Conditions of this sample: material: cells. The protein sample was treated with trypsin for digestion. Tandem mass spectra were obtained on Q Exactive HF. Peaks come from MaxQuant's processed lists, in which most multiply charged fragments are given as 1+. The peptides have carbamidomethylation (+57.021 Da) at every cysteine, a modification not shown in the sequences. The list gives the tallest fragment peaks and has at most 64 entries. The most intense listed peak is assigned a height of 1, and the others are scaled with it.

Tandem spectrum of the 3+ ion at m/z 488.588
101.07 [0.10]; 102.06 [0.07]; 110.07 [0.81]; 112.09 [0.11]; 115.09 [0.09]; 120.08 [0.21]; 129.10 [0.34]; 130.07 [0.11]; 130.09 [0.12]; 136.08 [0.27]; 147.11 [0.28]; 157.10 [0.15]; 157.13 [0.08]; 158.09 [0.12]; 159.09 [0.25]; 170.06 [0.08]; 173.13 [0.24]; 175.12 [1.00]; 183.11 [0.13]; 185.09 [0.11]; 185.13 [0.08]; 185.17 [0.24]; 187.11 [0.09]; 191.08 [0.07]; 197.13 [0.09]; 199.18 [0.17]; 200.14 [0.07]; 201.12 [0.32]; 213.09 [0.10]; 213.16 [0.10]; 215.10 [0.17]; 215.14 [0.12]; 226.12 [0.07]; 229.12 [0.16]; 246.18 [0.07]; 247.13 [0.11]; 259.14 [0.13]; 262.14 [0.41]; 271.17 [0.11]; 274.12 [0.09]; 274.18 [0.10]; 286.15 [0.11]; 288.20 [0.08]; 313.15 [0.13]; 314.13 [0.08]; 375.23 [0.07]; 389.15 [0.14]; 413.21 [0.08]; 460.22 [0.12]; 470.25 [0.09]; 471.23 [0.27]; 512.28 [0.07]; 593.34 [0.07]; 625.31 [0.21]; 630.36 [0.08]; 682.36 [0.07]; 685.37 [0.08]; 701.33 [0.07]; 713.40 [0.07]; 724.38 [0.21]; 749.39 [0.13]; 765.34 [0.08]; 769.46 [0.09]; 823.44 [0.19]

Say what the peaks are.
* 102.06 = Imm-E
* 110.07 = Imm-H
* 112.09 = Imm-R-NH3
* 158.09 = y1-NH3
* 175.12 = y1
* 201.12 = a2
* 229.12 = b2
* 286.15 = y2-H2O
* 313.15 = y5^2+
* 314.13 = int PDT
* 471.23 = y4-NH3
* 512.28 = y9^2+
* 625.31 = y5
* 724.38 = y6
* 823.44 = y7

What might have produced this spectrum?
LDPDTVVVHPSER (99%)